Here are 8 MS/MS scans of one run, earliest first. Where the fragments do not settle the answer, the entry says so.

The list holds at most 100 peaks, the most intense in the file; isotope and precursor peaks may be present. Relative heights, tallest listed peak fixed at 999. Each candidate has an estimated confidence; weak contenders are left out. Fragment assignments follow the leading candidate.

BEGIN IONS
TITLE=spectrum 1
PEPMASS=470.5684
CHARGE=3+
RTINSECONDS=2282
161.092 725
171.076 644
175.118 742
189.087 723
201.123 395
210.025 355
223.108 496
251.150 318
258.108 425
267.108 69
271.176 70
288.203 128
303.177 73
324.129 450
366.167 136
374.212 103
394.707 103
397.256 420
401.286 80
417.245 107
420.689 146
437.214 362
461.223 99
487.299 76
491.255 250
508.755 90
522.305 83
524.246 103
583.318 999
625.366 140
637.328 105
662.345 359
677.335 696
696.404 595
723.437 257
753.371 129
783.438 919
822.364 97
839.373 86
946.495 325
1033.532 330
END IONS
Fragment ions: a2+ = 161.092, b2-H2O+ = 171.076, b2+ = 189.087, internal SL = 201.123, internal HL = 251.150, b3-H2O+ = 258.108, internal EH = 267.108, internal GEH = 324.129, y3+ = 397.256, internal LGEH = 437.214, y9-NH3++ = 508.755, y5+ = 583.318, y6+ = 696.404, y7+ = 783.438, y8+ = 946.495, y9+ = 1033.532
ID: STSTSYSLGEHLK, 99%

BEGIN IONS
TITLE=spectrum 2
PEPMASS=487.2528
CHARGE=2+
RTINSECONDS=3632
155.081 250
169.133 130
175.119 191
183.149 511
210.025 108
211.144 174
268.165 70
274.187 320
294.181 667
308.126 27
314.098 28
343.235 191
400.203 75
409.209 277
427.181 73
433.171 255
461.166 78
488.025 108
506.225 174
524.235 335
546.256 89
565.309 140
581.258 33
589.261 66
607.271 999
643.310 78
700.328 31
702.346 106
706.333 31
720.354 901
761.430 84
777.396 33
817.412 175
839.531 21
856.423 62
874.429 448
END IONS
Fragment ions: internal GP = 155.081, internal PL-CO = 183.149, internal PL = 211.144, internal GPL = 268.165, y2+ = 294.181, internal TN(-17.03)D = 314.098, y7-H2O++ = 400.203, y3+ = 409.209, internal LTN(-17.03)D = 427.181, internal TN(-17.03)DF = 461.166, y4+ = 506.225, internal PLTN(-17.03)D = 524.235, y5-H2O+ = 589.261, y5+ = 607.271, y6-H2O+ = 702.346, y6+ = 720.354, y7+ = 817.412, y8-H2O+ = 856.423, y8+ = 874.429
ID: VGPLTN(-17.03)DFK, 70%

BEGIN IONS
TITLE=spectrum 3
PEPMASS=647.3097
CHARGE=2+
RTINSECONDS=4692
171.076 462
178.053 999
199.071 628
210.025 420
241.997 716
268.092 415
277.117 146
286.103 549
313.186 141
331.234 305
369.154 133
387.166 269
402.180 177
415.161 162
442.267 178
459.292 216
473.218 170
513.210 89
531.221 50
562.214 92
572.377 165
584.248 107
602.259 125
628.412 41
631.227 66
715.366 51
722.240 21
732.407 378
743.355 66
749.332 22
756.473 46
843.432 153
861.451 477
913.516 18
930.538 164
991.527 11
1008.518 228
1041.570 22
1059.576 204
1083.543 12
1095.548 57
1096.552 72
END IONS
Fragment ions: a2+ = 171.076, b2+ = 199.071, b3-H2O+ = 268.092, internal FE = 277.117, b3+ = 286.103, internal IQA = 313.186, y3+ = 331.234, internal C(+57.02)IQ = 402.180, b4-H2O+ = 415.161, y4-NH3+ = 442.267, y4+ = 459.292, internal C(+57.02)IQA = 473.218, internal EC(+57.02)IQ = 531.221, b5+ = 562.214, y5+ = 572.377, b6+ = 722.240, y6+ = 732.407, y7-H2O+ = 843.432, y7+ = 861.451, y8+ = 1008.518, y9+ = 1095.548, y9+ isotope = 1096.552
ID: (+26.02)-DGSFEC(+57.02)IQAIK, 90%

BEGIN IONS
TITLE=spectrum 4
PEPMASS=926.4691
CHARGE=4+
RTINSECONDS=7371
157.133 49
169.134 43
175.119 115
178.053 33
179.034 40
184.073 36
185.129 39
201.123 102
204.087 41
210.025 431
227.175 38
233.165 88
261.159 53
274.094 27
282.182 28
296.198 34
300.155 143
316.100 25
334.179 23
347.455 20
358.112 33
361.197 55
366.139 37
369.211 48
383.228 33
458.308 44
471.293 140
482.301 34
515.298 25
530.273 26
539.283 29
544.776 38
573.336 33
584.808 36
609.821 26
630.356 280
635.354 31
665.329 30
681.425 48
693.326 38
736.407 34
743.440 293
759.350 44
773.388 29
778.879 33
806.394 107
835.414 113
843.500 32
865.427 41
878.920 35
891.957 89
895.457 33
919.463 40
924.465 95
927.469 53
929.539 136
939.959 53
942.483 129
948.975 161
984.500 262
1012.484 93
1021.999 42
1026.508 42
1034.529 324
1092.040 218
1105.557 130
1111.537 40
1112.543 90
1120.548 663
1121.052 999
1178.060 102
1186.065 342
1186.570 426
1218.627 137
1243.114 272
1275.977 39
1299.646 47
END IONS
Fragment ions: a2+ = 157.133, y1+ = 175.119, b2+ = 185.129, internal LL = 227.175, b3+ = 300.155, b10-NH3++ = 544.776, y5+ = 573.336, y9++ = 584.808, b11++ = 609.821, y6+ = 736.407, y13++ = 778.879, y14++ = 835.414, y7+ = 865.427, y15++ = 891.957, b9-H2O+ = 924.465, y16-H2O++ = 939.959, b9+ = 942.483, y16++ = 948.975, y17++ = 984.500, y18-NH3++ = 1026.508, b10+ = 1105.557, y20-NH3++ = 1112.543, y20++ = 1121.052, y21-NH3++ = 1178.060, b11+ = 1218.627, y22++ = 1243.114, y23++ = 1299.646
ID: ALDLKEGQSYLLMGDTANLIQ(+0.98)SGDRFEYVLGER, 85%; else ALDLKEGQSYLLMGDTANLIQSGDRFEYVLGER via the M+1 peak, 10%
Deamidation and a 13C precursor both add about 1 Da.

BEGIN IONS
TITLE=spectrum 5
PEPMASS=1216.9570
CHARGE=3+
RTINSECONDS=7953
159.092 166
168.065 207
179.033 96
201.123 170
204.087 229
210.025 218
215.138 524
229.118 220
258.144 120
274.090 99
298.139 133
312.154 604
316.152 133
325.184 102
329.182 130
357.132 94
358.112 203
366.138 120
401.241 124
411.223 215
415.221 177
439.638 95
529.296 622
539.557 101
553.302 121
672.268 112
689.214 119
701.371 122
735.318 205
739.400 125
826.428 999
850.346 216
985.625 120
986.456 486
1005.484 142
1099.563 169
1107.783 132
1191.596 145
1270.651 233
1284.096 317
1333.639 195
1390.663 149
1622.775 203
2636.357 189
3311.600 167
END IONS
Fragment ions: a2+ = 201.123, internal TL = 215.138, b2+ = 229.118, y2-H2O+ = 258.144, internal PAE = 298.139, b3-H2O+ = 312.154, internal DTV = 316.152, internal VQT = 329.182, b4-H2O+ = 411.223, internal DTVV = 415.221, y5+ = 529.296, b7-H2O+ = 739.400, y8+ = 826.428, y9+ = 986.456, y24++ = 1284.096, y25++ = 1333.639, y15+ = 1622.775
ID: IDTVVQTLLVEAEGTQETVSHN(+0.98)ALLC(+57.02)PAEGPVEK, 55%

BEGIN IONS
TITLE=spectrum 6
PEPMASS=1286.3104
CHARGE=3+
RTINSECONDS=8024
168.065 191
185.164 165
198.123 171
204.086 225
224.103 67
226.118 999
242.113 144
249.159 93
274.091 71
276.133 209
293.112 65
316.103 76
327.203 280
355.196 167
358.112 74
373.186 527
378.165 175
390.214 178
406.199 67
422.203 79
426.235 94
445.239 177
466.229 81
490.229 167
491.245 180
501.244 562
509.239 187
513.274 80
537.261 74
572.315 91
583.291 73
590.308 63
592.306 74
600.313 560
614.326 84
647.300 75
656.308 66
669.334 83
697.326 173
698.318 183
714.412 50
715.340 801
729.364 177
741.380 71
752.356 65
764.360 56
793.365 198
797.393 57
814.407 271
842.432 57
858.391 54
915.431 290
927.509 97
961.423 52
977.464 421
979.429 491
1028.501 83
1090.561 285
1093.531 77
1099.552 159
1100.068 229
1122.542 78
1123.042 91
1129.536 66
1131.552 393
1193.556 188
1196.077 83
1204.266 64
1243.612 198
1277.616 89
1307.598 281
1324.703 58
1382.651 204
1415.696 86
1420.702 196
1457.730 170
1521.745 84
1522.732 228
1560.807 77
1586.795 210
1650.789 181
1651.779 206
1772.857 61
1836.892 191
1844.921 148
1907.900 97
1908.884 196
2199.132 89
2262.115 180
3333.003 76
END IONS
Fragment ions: a2+ = 185.164, internal PSG-H2O = 224.103, internal PSG = 242.113, internal PSGI = 355.196, internal PQF = 373.186, internal DVY = 378.165, internal IYE = 406.199, y4+ = 422.203, internal PSGIA = 426.235, y5-CH4SO+ = 445.239, internal FQVD = 490.229, internal PQFQ = 501.244, y5+ = 509.239, y6-CH4SO+ = 592.306, internal PQFQV = 600.313, y6+ = 656.308, internal PQFQVD = 715.340, y7-CH4SO+ = 729.364, y14-H2O++ = 752.356, y7+ = 793.365, y9-CH4SO+ = 915.431, b8+ = 927.509, y9-H2O+ = 961.423, y9+ = 979.429, y22-CH4SO++ = 1099.552, y22-H2O++ = 1122.542, y22-H2O++ isotope = 1123.042, y22++ = 1131.552, y11+ = 1193.556, y23++ = 1196.077, y12-CH4SO+ = 1243.612, y24++ = 1277.616, y12+ = 1307.598, y26++ = 1415.696, y13+ = 1420.702, y14-CH4SO+ = 1457.730, y14+ = 1521.745, y28++ = 1522.732, y15+ = 1650.789, y15+ isotope = 1651.779, y17+ = 1836.892, y18+ = 1907.900, y22+ = 2262.115
ID: LVPQFQVDVYIYEPSGIASVETLNTLGEHFSGM(+15.99)AK via the M+1 peak, 98%

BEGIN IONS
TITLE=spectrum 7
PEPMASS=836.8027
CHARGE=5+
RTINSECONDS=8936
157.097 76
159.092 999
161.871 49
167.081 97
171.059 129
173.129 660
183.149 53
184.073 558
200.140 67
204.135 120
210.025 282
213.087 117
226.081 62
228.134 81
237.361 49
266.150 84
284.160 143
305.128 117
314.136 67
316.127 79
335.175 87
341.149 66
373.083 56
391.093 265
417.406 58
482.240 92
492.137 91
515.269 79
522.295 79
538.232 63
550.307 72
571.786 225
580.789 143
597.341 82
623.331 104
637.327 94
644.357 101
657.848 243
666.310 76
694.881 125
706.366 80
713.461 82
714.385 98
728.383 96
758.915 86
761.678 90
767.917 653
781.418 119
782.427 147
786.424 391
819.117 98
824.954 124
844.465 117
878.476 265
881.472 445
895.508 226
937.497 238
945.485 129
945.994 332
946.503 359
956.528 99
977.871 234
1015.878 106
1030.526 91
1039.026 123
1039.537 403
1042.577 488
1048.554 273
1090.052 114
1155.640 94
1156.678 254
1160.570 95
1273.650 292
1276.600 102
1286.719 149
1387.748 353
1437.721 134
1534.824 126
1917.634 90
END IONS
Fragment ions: imm. W = 159.092, internal PSV-H2O = 266.150, internal PSV = 284.160, b4-H2O+ = 341.149, internal C(+57.02)DD = 391.093, internal C(+57.02)DDT = 492.137, y5+ = 597.341, y13-H2O++ = 758.915, y13++ = 767.917, y8-NH3+ = 878.476, y15++ = 881.472, y8+ = 895.508, y16-NH3++ = 937.497, y16++ = 945.994, y16++ isotope = 946.503, y17-NH3++ = 1030.526, y17++ = 1039.026, y9+ = 1042.577, y10+ = 1155.640, y11+ = 1286.719, y12+ = 1387.748, y13+ = 1534.824
ID: SSPSVLFTHYTNLYC(+57.02)DDTWENLFTMLFQGLQGHKK via the M+2 peak, 80%; else SSPSVLFTHYTN(+0.98)LYC(+57.02)DDTWENLFTMLFQGLQGHKK via the M+1 peak, 10%
Deamidation and a 13C precursor both add about 1 Da.

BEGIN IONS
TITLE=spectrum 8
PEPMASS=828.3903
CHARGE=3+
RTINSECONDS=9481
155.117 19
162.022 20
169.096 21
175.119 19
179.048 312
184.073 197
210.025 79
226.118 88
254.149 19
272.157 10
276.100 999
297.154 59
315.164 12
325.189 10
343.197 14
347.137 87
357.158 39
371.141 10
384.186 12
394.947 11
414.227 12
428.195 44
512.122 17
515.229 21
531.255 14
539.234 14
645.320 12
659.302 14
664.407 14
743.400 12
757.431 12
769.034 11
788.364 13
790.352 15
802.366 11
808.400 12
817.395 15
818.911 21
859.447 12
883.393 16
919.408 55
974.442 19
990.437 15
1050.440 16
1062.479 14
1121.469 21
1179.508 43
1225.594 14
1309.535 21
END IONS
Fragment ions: internal AP = 169.096, y1+ = 179.048, internal PQ = 226.118, internal VAT-H2O = 254.149, internal VAT = 272.157, y2+ = 276.100, internal PQA = 297.154, internal VDK = 343.197, y3+ = 347.137, b3+ = 357.158, internal PQAS = 384.186, b4+ = 428.195, b5+ = 515.229, internal PQASF = 531.255, b7+ = 790.352, b9+ = 1050.440
ID: MPQASFQEMGGM(+15.99)VDKIVATVAPC(+57.02), 80%; else MPQASFQEM(+15.99)GGMVDKIVATVAPC(+57.02), 5%
Localization is not certain.

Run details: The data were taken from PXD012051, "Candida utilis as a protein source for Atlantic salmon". Species of origin: Salmo salar. Atlantic salmon were fed a fishmeal control diet or diets with soybean meal and/or Candida utilis yeast to study distal intestine responses and plasma proteome changes. Plasma from four fish per diet (fishmeal, soybean meal, soybean meal plus 200 g/kg C. utilis, fishmeal plus 200 g/kg C. utilis) was sampled after 30 days of feeding and analysed by label-free proteomics. Plasma diluted to 40 µg protein, in-solution trypsin digestion, ZipTip C18 cleanup; nanoLC on 50 cm Acclaim PepMap C18 coupled to Q Exactive, DDA top-10 HCD, label-free MS1 quantification with MaxQuant. The sample: material: blood plasma. For digestion, trypsin was used. MS used: Q Exactive.